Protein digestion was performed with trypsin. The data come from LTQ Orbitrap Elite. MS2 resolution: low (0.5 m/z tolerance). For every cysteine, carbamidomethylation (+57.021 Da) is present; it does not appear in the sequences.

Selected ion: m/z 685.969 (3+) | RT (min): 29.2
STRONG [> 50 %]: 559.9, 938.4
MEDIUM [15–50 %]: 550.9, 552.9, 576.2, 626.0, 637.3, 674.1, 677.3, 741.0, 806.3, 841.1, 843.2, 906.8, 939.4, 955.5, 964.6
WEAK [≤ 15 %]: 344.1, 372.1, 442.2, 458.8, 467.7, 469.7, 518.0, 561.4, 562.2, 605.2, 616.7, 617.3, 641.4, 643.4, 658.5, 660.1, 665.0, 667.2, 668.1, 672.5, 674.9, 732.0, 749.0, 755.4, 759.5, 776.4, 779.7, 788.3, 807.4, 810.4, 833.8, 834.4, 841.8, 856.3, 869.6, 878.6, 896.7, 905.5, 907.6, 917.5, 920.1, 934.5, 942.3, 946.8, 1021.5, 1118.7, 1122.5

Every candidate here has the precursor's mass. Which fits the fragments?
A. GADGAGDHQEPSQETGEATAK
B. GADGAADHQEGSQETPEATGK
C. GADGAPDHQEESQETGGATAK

Which one? A, GADGAGDHQEPSQETGEATAK. Number of matched b and y ions: 24 for A, 12 for B and 12 for C.

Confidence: 99%
Peak annotations:
| m/z | ion |
|---|---|
| 559.9 | y11++ |
| 938.4 | b10+ |
| 677.3 | y7+ |
| 576.2 | y6+ |
| 806.3 | y8+ |
| 843.2 | y16++ |
| 964.6 | y19++ |
| 626.0 | b13++ |
| 906.8 | y18++ |
| 955.5 | b20++ or y19-H2O++ |
| 939.4 | b10+ isotope |
| 741.0 | b15++ |
| 833.8 | b17++ or y16-H2O++ |
| 467.7 | y9++ |
| 934.5 | y9+ |
| 643.4 | y19+++ |
| 878.6 | y17++ |
| 616.7 | b13-H2O++ |
| 920.1 | b19++ |
| 469.7 | b10++ |
| 605.2 | y18+++ |
| 869.6 | b18++ or y17-H2O++ |
| 1021.5 | y10+ |
| 667.2 | y20+++ |
| 788.3 | y8-H2O+ |
| 807.4 | y8+ isotope |
| 1122.5 | b12+ |
| 372.1 | b5+ |
| 917.5 | y9-NH3+ |
| 344.1 | a5+ |